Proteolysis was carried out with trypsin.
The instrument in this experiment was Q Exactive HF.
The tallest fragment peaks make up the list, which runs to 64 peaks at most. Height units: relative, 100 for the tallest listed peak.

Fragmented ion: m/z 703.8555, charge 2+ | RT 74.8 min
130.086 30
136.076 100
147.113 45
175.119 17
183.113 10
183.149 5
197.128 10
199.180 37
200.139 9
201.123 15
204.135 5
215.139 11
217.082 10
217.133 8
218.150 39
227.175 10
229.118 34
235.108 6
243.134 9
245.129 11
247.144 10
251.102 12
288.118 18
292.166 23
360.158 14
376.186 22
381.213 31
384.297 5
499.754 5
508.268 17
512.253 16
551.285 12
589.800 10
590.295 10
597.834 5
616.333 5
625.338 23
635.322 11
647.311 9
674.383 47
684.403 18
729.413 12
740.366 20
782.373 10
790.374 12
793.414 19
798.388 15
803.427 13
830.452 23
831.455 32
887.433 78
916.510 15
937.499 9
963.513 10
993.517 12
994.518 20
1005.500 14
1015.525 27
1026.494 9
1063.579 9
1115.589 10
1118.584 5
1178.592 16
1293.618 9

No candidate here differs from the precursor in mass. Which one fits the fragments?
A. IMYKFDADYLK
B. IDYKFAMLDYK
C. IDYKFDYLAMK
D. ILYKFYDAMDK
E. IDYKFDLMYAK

Option E. b and y ions that find a matching peak: 5 for A, 10 for B, 12 for C, 4 for D and 16 for E.

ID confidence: almost certain
Ions assigned: 147.113 -> y1, 218.150 -> y2, 381.213 -> y3, 512.253 -> y4, 625.338 -> y5, 740.366 -> y6, 887.433 -> y7, 1015.525 -> y8, 508.268 -> y8 2+, 1178.592 -> y9, 589.800 -> y9 2+, 1293.618 -> y10, 647.311 -> y10 2+, 229.118 -> b2, 782.373 -> b6, 1026.494 -> b8, 130.086 -> y1-NH3, 200.139 -> y2-H2O, 499.754 -> y8-NH3 2+, 201.123 -> a2, 235.108 -> internal YA, 292.166 -> internal YK, 360.158 -> internal DLM, 376.186 -> internal FDL, 136.076 -> immonium Y